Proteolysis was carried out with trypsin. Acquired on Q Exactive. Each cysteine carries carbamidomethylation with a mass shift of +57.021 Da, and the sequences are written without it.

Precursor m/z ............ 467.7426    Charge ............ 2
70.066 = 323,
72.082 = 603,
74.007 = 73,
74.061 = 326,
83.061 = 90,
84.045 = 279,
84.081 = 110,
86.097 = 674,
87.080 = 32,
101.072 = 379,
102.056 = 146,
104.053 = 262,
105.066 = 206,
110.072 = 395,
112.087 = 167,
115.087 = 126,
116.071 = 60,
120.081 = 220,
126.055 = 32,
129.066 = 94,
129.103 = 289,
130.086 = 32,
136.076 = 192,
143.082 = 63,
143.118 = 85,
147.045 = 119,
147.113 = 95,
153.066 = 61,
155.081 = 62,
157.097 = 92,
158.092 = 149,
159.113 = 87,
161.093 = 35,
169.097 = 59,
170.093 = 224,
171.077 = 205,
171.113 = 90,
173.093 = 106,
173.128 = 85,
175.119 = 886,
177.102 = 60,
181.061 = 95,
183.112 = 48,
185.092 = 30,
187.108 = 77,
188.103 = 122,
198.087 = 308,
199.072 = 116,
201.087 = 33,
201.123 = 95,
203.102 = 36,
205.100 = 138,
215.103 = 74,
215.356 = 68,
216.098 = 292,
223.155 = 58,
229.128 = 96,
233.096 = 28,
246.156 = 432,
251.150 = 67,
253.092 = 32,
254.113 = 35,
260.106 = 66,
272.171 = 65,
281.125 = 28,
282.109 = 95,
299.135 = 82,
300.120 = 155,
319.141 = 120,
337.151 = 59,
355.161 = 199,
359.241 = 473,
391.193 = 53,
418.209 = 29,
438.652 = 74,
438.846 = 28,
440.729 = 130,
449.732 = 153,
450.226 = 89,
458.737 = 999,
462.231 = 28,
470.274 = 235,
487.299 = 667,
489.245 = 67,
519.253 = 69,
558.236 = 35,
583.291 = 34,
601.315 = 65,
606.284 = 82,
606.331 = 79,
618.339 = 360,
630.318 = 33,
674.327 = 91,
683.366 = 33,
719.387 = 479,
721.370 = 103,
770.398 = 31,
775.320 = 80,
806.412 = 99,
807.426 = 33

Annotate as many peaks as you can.
- 175.119: y1 +R
- 246.156: y2 +A
- 359.241: y3 +L
- 487.299: y4 +Q
- 618.339: y5 +M
- 719.387: y6 +T
- 806.412: y7 +S
- 216.098: b2 +QS
- 158.092: y1-NH3
- 229.128: y2-NH3
- 470.274: y4-NH3
- 601.315: y5-NH3
- 198.087: b2-H2O
- 199.072: b2-NH3
- 299.135: b3-H2O
- 300.120: b3-NH3
- 558.236: b5-H2O
- 101.072: a1
- 188.103: a2
- 458.737: prec-H2O++
- 205.100: int TM-CO
- 233.096: int TM
- 260.106: int MQ
- 74.061: imm. T
- 84.045: imm. Q-NH3
- 86.097: imm. L/I
- 104.053: imm. M
- 112.087: imm. R-NH3

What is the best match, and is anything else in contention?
{"QSTMQLAR": "secure, 99%"}